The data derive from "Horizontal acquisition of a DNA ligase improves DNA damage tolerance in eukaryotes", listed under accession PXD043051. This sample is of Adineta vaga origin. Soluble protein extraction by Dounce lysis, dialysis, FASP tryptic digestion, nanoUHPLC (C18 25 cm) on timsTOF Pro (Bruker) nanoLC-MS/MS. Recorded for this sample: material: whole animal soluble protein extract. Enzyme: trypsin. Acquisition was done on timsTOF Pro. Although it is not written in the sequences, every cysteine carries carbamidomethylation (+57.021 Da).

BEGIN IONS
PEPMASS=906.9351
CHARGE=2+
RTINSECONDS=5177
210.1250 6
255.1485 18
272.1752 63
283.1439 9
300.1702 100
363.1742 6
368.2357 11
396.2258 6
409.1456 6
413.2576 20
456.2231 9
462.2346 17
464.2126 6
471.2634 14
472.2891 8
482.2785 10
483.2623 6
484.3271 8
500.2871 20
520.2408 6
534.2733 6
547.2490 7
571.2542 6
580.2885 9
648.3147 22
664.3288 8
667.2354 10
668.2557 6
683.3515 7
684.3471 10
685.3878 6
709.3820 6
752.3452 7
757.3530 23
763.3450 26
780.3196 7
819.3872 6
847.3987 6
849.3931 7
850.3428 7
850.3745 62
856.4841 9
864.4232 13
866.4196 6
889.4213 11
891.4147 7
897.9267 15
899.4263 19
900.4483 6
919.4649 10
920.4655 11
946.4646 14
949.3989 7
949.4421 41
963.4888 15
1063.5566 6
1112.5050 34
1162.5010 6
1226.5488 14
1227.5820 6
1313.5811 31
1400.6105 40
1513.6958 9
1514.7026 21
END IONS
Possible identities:
1. WIISSNYVSDWWEK | 50%
2. WLISSNYVSDWWEK | 50%
Leucine and isoleucine cannot be told apart here.
Fragment assignments (top candidate):
272.18 a2
300.17 b2
413.26 b3
462.23 y3
464.21 internal SNYV
472.29 a4
482.28 b4-H2O
500.29 b4
648.31 y4
683.35 b6-H2O
757.35 y12++
763.35 y5
847.40 b7-NH3
850.37 y6
864.42 b7
897.93 parent-H2O++
946.46 b8-NH3
949.44 y7
963.49 b8
1112.51 y8
1226.55 y9
1313.58 y10
1400.61 y11
1513.70 y12